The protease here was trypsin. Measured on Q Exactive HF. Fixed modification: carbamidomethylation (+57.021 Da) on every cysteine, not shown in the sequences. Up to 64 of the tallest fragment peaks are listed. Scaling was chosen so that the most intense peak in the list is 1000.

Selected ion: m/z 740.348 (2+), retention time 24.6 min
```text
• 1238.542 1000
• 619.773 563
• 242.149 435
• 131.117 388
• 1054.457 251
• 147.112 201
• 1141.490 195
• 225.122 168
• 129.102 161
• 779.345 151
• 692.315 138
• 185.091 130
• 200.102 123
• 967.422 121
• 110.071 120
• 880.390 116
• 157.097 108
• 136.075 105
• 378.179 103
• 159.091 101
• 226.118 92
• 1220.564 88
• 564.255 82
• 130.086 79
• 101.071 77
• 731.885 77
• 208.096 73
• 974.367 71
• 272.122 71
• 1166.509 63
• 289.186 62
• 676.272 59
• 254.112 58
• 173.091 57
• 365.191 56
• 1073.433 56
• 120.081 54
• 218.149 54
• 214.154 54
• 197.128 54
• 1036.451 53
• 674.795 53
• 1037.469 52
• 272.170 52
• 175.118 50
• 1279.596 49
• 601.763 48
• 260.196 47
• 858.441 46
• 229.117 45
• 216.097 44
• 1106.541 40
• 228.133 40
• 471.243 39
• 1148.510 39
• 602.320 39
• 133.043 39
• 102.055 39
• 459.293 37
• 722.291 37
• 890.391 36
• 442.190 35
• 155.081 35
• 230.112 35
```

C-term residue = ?
K (lysine).

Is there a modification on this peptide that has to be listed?
Modifications to report: none.

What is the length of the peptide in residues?
Length: 14 residues.

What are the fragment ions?
147.112 y1 +K, 218.149 y2 +A, 378.179 y3 +C, 564.255 y4 +W, 692.315 y6 +GA, 779.345 y7 +S, 880.390 y8 +T, 967.422 y9 +S, 1054.457 y10 +S, 1141.490 y11 +S, 1238.542 y12 +P, 619.773 y12^2+, 242.149 b2 +LQ, 129.102 y1-18, 130.086 y1-17, 1036.451 y10-18, 674.795 y13-18^2+, 225.122 b2-17, 214.154 a2, 157.097 int. PS-28, 185.091 int. PS, 216.097 int. SGA, 226.118 int. QP, 254.112 int. PSS-18, 272.122 int. PSS, 101.071 imm(Q), 133.043 imm(C(cam)), 159.091 imm(W)

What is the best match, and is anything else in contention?
LQPSSSTSGAWCAK
Certainty: near certain, 99%

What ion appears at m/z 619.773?
The annotation at m/z 619.773 is y12^2+, which stands for the last 12 residues (PSSSTSGAWCAK), charge 2+.